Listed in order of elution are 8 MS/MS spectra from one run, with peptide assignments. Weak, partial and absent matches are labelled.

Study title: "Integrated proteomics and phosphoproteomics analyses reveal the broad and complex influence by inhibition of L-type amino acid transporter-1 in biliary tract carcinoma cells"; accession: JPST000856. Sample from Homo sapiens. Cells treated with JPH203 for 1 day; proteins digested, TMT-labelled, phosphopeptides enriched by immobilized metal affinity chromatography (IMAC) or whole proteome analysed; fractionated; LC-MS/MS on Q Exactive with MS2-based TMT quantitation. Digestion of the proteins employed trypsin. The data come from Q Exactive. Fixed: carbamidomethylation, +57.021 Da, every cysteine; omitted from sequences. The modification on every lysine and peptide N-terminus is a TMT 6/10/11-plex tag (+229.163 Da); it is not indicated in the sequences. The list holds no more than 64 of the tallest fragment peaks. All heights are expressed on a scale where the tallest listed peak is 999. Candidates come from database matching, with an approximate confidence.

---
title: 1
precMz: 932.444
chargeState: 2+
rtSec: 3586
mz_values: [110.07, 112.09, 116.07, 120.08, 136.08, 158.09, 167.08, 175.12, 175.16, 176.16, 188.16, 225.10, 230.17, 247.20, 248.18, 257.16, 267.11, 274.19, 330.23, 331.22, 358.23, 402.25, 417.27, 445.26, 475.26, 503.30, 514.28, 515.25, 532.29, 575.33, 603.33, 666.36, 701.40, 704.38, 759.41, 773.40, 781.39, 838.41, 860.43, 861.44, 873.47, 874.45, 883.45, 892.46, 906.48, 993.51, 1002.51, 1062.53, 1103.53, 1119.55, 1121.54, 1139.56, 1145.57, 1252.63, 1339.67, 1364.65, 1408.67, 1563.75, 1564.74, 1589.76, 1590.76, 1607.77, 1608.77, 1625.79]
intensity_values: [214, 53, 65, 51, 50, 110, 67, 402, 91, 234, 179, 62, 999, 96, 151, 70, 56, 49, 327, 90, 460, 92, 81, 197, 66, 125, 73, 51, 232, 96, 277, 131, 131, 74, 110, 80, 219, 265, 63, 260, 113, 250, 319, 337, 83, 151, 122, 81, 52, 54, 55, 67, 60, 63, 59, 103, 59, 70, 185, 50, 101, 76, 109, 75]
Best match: QSSATS[+79.9663]SFGGLGGGSVR
Est. probability: 95%
Modifications: phosphorylation on S6
Protein match: Keratin, type I cytoskeletal 19 (KRT19, P08727)
Peak assignments:
230.17 → whole tag
358.23 → b1
175.12 → y1
330.23 → a1
883.45 → p-H3PO4++
603.33 → b4
532.29 → b3
445.26 → b2
993.51 → y11
759.41 → y9
158.09 → y1-NH3
575.33 → a4
906.48 → y10
1062.53 → y12-H3PO4
417.27 → a2
773.40 → b6-H3PO4
704.38 → b5
514.28 → b3-H2O
257.16 → y2-NH3
475.26 → y5
860.43 → b7-H3PO4
1408.67 → y16-H3PO4
1121.54 → b10-H3PO4
112.09 → R-NH3 immonium
120.08 → F immonium
515.25 → y6-NH3
274.19 → y2

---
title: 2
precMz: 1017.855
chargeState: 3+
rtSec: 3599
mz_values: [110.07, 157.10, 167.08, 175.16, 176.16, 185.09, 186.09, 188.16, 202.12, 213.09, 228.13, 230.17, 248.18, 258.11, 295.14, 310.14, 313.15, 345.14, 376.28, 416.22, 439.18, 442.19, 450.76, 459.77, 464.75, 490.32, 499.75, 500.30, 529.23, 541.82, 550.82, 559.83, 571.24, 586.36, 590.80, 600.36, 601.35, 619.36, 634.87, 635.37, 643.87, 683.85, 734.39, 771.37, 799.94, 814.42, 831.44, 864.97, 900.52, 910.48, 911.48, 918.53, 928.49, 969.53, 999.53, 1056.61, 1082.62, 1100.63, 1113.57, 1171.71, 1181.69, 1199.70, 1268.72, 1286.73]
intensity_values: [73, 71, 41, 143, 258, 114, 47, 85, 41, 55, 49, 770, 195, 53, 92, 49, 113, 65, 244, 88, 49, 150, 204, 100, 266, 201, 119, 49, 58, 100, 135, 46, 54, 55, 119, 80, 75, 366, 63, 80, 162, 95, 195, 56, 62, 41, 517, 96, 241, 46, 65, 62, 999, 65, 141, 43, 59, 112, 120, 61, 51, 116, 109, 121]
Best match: S[+79.9663]KEDVTVSPSQEINAPPDENK
Est. probability: 98%
Modifications: phosphorylation on S1
Protein match: Protein FAM83B (FAM83B, Q5T0W9)
Peak assignments:
928.49 → y6
230.17 → whole tag
831.44 → y5
619.36 → y3
464.75 → y6++
376.28 → y1
900.52 → b4-H3PO4
450.76 → b4-H3PO4++
490.32 → y2
734.39 → y4
643.87 → b8-H3PO4++
442.19 → int. PSQE
999.53 → y7
550.82 → b6-H3PO4++
1286.73 → b8-H3PO4
1113.57 → y8
499.75 → b4++
590.80 → b6-H2O++
1199.70 → b7-H3PO4
185.09 → int. SP
313.15 → int. PSQ
1100.63 → b6-H3PO4
683.85 → b8-H2O++
295.14 → int. PSQ-H2O
416.22 → y5++
600.36 → b7-H3PO4++
601.35 → y3-H2O
157.10 → int. SP-CO
345.14 → int. SQE
799.94 → b11-H3PO4++
213.09 → int. PD
258.11 → int. QE
500.30 → b5-H3PO4++
228.13 → int. IN
310.14 → int. PPD
439.18 → int. PPDE
186.09 → int. NA
910.48 → y6-H2O
167.08 → int. SP-H2O

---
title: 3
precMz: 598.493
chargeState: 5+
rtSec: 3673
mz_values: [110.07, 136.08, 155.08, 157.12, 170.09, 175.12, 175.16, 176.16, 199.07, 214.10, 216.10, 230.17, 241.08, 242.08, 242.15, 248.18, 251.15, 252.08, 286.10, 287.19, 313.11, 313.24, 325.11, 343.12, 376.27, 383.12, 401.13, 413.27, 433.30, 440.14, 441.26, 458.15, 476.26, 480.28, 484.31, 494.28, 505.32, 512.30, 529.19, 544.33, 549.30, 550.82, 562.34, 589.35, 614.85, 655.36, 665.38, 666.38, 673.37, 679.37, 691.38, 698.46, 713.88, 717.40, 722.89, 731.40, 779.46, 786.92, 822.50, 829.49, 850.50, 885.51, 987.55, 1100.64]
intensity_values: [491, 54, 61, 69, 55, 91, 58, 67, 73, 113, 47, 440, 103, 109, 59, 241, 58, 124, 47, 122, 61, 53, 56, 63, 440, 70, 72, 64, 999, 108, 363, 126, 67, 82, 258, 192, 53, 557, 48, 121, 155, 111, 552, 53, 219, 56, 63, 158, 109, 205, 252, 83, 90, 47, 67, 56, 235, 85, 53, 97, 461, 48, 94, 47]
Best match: GPGAPGLAHLQESQAGS[+79.9663]DTDVEEGK
Est. probability: 45%
Close rivals: GPGAPGLAHLQESQAGSDT[+79.9663]DVEEGK 35%; GPGAPGLAHLQES[+79.9663]QAGSDTDVEEGK 15%
Too few site-determining ions to place the modification firmly.
Protein match: Mediator of DNA damage checkpoint protein 1 (MDC1, Q14676)
Peak assignments (top candidate):
433.30 → y2
512.30 → b4
562.34 → y3
110.07 → H immonium
850.50 → b8
376.27 → y1
230.17 → whole tag
441.26 → b3
484.31 → a4
691.38 → y4
779.46 → b7
614.85 → b11++
679.37 → b12++
494.28 → b9++
666.38 → b6
287.19 → b1
544.33 → y3-H2O
550.82 → b10++
673.37 → y4-H2O
987.55 → b9
713.88 → b13-H2O++
786.92 → b14++
476.26 → int. PGLAH
722.89 → b13++
413.27 → a3
155.08 → int. PG
242.15 → int. LQ
251.15 → int. HL
589.35 → int. PGLAHL
822.50 → a8
1100.64 → b10
216.10 → int. SQ

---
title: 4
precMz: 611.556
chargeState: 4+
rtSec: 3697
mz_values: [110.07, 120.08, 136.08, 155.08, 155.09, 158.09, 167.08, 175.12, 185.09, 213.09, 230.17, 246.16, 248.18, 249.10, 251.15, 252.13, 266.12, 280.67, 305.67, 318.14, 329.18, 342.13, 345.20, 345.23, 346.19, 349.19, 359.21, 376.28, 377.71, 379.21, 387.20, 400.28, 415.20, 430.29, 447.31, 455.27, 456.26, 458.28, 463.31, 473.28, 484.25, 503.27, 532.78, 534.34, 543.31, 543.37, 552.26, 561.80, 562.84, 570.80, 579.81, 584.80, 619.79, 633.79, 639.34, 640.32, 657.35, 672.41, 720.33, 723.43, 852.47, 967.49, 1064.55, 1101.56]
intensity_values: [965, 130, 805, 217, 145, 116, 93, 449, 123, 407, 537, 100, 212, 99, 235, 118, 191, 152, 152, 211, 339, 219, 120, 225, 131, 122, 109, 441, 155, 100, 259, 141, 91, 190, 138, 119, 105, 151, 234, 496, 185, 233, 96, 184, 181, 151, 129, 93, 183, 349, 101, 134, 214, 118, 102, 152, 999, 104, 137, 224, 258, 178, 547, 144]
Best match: DRSS[+79.9663]PPPGYIPDELHQVAR
Est. probability: 80%
Close rivals: DRS[+79.9663]SPPPGYIPDELHQVAR 20%
Too few site-determining ions to place the modification firmly.
Protein match: Mitogen-activated protein kinase kinase kinase 2 (MAP3K2, Q9Y2U5)
Peak assignments (top candidate):
657.35 → b4-H3PO4
110.07 → H immonium
136.08 → Y immonium
1064.55 → y9
230.17 → whole tag
473.28 → y4
175.12 → y1
213.09 → int. PD
329.18 → b4-H3PO4++
852.47 → y7
251.15 → b2++
503.27 → b8-H3PO4++
345.23 → y3
723.43 → y6
342.13 → int. PDE
155.08 → int. PG
318.14 → int. PGY
266.12 → int. HQ
484.25 → y8++
967.49 → y8
377.71 → b5-H3PO4++
305.67 → y5++
720.33 → int. PDELHQ
584.80 → b9-H3PO4++
552.26 → b8++
185.09 → int. PD-CO
349.19 → int. PPPG
345.20 → b1
455.27 → y4-H2O
633.79 → b9++
252.13 → int. PPG
158.09 → y1-NH3
456.26 → y4-NH3
379.21 → int. LHQ
246.16 → y2
532.78 → y9++
415.20 → int. PPGY

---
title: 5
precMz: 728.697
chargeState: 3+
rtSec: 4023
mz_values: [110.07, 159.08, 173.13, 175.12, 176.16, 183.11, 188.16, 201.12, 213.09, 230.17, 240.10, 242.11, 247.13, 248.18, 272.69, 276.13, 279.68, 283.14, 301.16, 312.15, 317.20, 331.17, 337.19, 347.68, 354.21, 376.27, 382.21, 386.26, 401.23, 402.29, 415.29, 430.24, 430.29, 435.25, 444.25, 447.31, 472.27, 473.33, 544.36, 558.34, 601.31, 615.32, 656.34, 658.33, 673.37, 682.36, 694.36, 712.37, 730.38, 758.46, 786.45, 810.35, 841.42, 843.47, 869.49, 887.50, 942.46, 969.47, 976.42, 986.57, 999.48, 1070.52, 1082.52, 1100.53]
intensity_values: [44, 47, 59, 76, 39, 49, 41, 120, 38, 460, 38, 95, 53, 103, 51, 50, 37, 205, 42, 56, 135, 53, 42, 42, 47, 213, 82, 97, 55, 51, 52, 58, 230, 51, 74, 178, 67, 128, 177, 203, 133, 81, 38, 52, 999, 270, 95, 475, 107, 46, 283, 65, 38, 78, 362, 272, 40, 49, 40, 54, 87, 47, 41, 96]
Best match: SIQDLTVTGTEPGQVSS[+79.9663]R
Est. probability: 50%
Close rivals: SIQDLTVTGTEPGQVS[+79.9663]SR 50%
Too few site-determining ions to place the modification firmly.
Protein match: Mitogen-activated protein kinase kinase kinase 7 (MAP3K7, O43318)
Peak assignments (top candidate):
673.37 → b4
712.37 → y7-H3PO4
230.17 → whole tag
869.49 → b6-H2O
786.45 → b5
887.50 → b6
430.29 → b2
283.14 → int. PGQ
558.34 → b3
317.20 → b1
201.12 → int. TV
1100.53 → y11-H3PO4
999.48 → y10-H3PO4
382.21 → int. PGQV
615.32 → y6-H3PO4
175.12 → y1
810.35 → y7
173.13 → int. TV-CO
430.24 → y4-H3PO4
986.57 → b7
331.17 → y3-H3PO4
402.29 → a2
183.11 → int. TV-H2O
159.08 → int. TG
758.46 → a5
942.46 → y9-H3PO4
841.42 → y8-H3PO4
656.34 → b4-NH3

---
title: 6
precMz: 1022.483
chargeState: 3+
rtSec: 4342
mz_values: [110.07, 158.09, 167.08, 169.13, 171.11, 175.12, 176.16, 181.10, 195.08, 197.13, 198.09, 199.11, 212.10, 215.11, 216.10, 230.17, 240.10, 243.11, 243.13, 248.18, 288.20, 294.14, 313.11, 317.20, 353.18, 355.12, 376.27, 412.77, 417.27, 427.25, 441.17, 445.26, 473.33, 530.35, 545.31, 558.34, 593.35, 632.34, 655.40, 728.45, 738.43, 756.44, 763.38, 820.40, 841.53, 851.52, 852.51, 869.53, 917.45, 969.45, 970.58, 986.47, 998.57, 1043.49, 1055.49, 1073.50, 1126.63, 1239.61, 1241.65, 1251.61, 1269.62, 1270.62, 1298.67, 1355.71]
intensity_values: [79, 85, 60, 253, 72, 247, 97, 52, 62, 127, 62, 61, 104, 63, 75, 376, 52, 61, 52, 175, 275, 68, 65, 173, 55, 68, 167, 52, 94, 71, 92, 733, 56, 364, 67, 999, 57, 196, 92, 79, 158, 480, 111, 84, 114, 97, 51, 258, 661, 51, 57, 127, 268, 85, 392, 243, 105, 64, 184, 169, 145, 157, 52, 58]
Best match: SQLPTLEQDGGTQNPVSS[+79.9663]PGMSQELR
Est. probability: 95%
Modifications: phosphorylation on S18
Protein match: Transcriptional coactivator YAP1 (YAP1, P46937)
Peak assignments:
558.34 → b3
445.26 → b2
917.45 → y8
756.44 → b5
230.17 → whole tag
530.35 → a3
288.20 → y2
998.57 → b7
869.53 → b6
169.13 → int. PV-CO
175.12 → y1
1073.50 → y10-H3PO4
632.34 → y5
1241.65 → b9
317.20 → b1
738.43 → b5-H2O
1270.62 → y12-H3PO4 isotope
1269.62 → y12-H3PO4
986.47 → y9-H3PO4
197.13 → int. PV
841.53 → a6
763.38 → y6
1126.63 → b8
212.10 → int. NP
851.52 → b6-H2O
417.27 → a2
655.40 → b4
158.09 → y1-NH3
820.40 → y7
728.45 → a5
216.10 → int. SQ
171.11 → int. PT-CO
427.25 → b2-H2O
545.31 → y4
215.11 → int. QN-CO
198.09 → int. SQ-H2O
243.11 → int. QN
199.11 → int. PT
1355.71 → b11
970.58 → a7
1298.67 → b10
181.10 → int. PT-H2O
243.13 → int. LE
852.51 → b6-NH3

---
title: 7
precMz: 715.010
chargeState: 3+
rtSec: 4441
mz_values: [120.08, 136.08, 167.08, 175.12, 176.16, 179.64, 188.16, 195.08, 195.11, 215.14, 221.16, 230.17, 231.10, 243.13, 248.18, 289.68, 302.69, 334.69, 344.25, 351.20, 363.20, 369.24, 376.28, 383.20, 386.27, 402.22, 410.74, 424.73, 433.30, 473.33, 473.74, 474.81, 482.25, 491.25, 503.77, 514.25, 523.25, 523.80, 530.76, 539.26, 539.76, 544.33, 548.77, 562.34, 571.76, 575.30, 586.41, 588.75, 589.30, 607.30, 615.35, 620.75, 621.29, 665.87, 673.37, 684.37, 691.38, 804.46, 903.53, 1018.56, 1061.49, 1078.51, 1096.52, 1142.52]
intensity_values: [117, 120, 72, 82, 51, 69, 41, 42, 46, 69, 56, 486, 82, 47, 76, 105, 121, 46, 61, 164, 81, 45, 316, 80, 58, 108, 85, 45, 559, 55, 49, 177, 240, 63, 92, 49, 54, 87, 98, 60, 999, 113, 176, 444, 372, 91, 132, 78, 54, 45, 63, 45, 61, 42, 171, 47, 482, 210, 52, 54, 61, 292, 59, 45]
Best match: RM[+15.9949]YS[+79.9663]FDDVLEEGK
Est. probability: 99%
Modifications: oxidation on M2 and phosphorylation on S4
Protein match: LIM domain only protein 7 (LMO7, Q8WWI1)
Peak assignments:
433.30 → y2
230.17 → whole tag
691.38 → y4
562.34 → y3
571.76 → b7-H3PO4++
376.28 → y1
804.46 → y5
673.37 → y4-H2O
136.08 → Y immonium
120.08 → F immonium
544.33 → y3-H2O
383.20 → b4-H3PO4++
621.29 → b8-H3PO4++
386.27 → b1
1018.56 → y7
903.53 → y6
514.25 → b6-H3PO4++
1142.52 → b7-H3PO4
620.75 → b7++

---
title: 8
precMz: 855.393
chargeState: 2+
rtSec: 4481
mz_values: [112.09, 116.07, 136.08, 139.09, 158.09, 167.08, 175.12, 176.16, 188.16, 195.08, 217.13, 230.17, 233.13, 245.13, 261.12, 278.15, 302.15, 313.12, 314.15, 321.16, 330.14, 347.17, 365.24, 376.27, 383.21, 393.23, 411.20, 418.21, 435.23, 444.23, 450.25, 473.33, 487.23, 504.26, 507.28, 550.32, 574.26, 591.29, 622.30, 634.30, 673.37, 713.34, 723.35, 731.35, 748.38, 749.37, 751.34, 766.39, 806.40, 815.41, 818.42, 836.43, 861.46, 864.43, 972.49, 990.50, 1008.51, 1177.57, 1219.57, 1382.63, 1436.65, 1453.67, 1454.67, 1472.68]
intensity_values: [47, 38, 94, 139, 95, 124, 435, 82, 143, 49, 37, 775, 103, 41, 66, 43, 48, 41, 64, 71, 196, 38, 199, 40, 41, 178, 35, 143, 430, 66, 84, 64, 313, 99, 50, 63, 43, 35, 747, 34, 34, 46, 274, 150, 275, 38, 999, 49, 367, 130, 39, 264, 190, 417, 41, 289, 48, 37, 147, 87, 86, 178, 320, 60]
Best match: YGGDEIPFS[+79.9663]PYR
Est. probability: 99%
Modifications: phosphorylation on S9
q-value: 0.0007
Protein match: Filamin-A (FLNA, P21333)
Peak assignments:
751.34 → b5
230.17 → whole tag
622.30 → b4
175.12 → y1
435.23 → y3
864.43 → b6
806.40 → p-H3PO4++
990.50 → y8-H3PO4
748.38 → y6-H3PO4
723.35 → a5
836.43 → a6
365.24 → a1
861.46 → y7-H3PO4
393.23 → b1
1219.57 → y11-H3PO4
418.21 → y3-NH3
233.13 → int. PY-CO
504.26 → y4-H3PO4
158.09 → y1-NH3
136.08 → Y immonium
450.25 → b2
321.16 → y2-NH3
261.12 → int. PY
507.28 → b3
112.09 → R-NH3 immonium
245.13 → int. PF
217.13 → int. PF-CO
1177.57 → b9-H3PO4